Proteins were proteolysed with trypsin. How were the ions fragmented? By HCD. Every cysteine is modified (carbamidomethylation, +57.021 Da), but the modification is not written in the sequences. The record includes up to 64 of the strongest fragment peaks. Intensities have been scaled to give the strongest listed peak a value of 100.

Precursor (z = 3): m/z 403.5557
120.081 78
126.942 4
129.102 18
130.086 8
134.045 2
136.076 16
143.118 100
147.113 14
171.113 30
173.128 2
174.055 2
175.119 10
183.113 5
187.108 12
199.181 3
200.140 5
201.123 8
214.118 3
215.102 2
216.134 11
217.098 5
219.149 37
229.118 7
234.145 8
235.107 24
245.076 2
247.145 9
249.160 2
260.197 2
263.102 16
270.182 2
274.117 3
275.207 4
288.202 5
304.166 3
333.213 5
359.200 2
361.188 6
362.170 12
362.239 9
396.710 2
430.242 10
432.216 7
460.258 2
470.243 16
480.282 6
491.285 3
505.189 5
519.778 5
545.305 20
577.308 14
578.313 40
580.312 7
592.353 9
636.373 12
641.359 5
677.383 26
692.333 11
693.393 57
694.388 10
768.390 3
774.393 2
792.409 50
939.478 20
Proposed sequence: GIVFDVSESKK, 99%
Chemical formula: C54H89N13O18
Calculated mass: 1207.6449 Da
Cleavages seen: 9 of 10
Precursor neutral mass: 1207.645 Da
Stretches of unproven order: G1-I2
Peak assignments: 120.081 is imm F; 129.102 is y1-H2O; 130.086 is y1-NH3; 143.118 is a2; 147.113 is y1; 171.113 is b2; 187.108 is internal VS; 215.102 is internal DV; 216.134 is internal SK; 219.149 is internal VF-CO; 235.107 is internal FD-CO; 247.145 is internal VF; 263.102 is internal FD; 270.182 is b3; 275.207 is y2; 362.170 is internal VFD; 362.239 is y3; 396.710 is y7²⁺; 470.243 is y8²⁺; 491.285 is y4; 519.778 is y9²⁺; 578.313 is y5; 677.383 is y6; 774.393 is y7-H2O; 792.409 is y7; 939.478 is y8